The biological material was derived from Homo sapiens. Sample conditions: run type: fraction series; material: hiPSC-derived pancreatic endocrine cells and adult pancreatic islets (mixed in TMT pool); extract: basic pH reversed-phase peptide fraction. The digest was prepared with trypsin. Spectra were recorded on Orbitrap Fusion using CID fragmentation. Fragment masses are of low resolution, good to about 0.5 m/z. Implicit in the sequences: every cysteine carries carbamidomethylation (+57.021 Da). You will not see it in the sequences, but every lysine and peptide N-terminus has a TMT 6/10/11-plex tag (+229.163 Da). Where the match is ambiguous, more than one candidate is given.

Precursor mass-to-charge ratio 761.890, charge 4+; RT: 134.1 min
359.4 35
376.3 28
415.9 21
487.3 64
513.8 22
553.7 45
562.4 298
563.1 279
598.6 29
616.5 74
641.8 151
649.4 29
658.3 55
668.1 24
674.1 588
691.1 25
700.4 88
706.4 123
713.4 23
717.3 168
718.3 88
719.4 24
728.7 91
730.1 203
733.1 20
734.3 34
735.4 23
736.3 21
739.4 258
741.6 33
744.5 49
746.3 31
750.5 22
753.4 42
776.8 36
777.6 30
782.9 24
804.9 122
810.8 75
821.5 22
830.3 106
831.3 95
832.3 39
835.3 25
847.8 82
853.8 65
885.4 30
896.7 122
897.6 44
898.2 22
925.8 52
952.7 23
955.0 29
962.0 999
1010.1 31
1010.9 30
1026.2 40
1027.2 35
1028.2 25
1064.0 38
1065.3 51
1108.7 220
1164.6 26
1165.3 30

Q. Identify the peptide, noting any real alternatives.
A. IQIPEEYEGHHVMEPPVITEQSPR, high

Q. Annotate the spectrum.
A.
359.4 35 unassigned
376.3 28 unassigned
415.9 21 unassigned
487.3 64 y4
513.8 22 unassigned
553.7 45 unassigned
562.4 298 y10 2+
563.1 279 unassigned
598.6 29 unassigned
616.5 74 unassigned
641.8 151 b14 3+
649.4 29 unassigned
658.3 55 unassigned
668.1 24 unassigned
674.1 588 b15 3+
691.1 25 unassigned
700.4 88 y6-NH3 or b16-H2O 3+
706.4 123 b16 3+
713.4 23 unassigned
717.3 168 y6
718.3 88 y6 M+1
719.4 24 unassigned
728.7 91 unassigned
730.1 203 unassigned
733.1 20 unassigned
734.3 34 unassigned
735.4 23 unassigned
736.3 21 unassigned
739.4 258 b17 3+
741.6 33 unassigned
744.5 49 unassigned
746.3 31 unassigned
750.5 22 unassigned
753.4 42 unassigned
776.8 36 unassigned
777.6 30 unassigned
782.9 24 unassigned
804.9 122 unassigned
810.8 75 unassigned
821.5 22 unassigned
830.3 106 y7
831.3 95 unassigned
832.3 39 unassigned
835.3 25 unassigned
847.8 82 unassigned
853.8 65 unassigned
885.4 30 unassigned
896.7 122 unassigned
897.6 44 unassigned
898.2 22 unassigned
925.8 52 unassigned
952.7 23 unassigned
955.0 29 unassigned
962.0 999 unassigned
1010.1 31 b15 2+
1010.9 30 unassigned
1026.2 40 unassigned
1027.2 35 unassigned
1028.2 25 unassigned
1064.0 38 unassigned
1065.3 51 unassigned
1108.7 220 unassigned
1164.6 26 unassigned
1165.3 30 unassigned